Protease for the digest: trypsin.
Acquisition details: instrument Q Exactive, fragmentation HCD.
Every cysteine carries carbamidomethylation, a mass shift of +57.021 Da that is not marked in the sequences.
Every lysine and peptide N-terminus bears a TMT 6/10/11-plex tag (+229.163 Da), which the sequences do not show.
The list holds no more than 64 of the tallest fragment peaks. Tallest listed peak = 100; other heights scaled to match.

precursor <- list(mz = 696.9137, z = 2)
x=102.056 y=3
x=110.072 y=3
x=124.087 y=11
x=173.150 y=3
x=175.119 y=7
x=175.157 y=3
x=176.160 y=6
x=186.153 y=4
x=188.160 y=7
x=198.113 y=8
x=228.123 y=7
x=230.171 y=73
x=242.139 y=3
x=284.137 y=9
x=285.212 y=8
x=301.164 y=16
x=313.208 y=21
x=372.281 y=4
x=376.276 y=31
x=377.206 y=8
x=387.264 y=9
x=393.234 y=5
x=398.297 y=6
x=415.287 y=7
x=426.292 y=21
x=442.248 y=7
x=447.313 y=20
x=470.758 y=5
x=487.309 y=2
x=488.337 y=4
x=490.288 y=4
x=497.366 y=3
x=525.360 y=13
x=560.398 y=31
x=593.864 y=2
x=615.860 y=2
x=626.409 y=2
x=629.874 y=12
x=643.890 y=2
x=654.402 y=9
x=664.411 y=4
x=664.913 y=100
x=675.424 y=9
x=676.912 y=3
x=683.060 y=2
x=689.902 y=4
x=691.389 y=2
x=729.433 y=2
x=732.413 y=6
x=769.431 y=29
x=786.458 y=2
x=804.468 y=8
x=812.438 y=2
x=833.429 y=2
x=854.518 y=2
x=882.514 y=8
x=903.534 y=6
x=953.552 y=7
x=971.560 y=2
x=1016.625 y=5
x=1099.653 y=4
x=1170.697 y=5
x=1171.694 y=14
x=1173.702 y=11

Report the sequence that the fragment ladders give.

Precursor at m/z 696.9137 and 2+, hence neutral mass 1391.813 Da.

Start at 19.018 (water plus a proton) and follow the y series from the C-terminus:
y1 376.276: +357.258 = K(+229.16)
y2 447.313: +71.037 = A
y3 560.398: +113.085 = L/I
y4 675.424: +115.026 = D
y5 804.468: +129.044 = E
y6 903.534: +99.066 = V
y7 1016.625: +113.091 = L/I
MH+ - last y ion: 376.20 = M(+15.99) with the terminal +229.16

Stepping through the b ions from the N-terminus, beginning from a proton (1.007):
b1 377.206: +376.199 = M(+15.99) with the terminal +229.16
b2 490.288: +113.082 = L/I
b? 833.429: +343.141 = a gap, left open
Taking water and the last b ion from MH+ leaves 541.38 = a gap, left open

Matched peptide: M[Oxidation]LVEDIAK. Calculated mass: 1391.810 Da. These steps cannot tell L from I.

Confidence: 99%
Identified fragments: {"102.056": "immonium E", "230.171": "tag ion", "376.276": "y1", "377.206": "b1", "426.292": "b2-CH4SO", "447.313": "y2", "490.288": "b2", "525.360": "b3-CH4SO", "560.398": "y3", "654.402": "b4-CH4SO", "664.913": "precursor-CH4SO++", "675.424": "y4", "769.431": "b5-CH4SO", "786.458": "y5-H2O", "804.468": "y5", "833.429": "b5", "882.514": "b6-CH4SO", "903.534": "y6", "953.552": "b7-CH4SO", "1016.625": "y7"}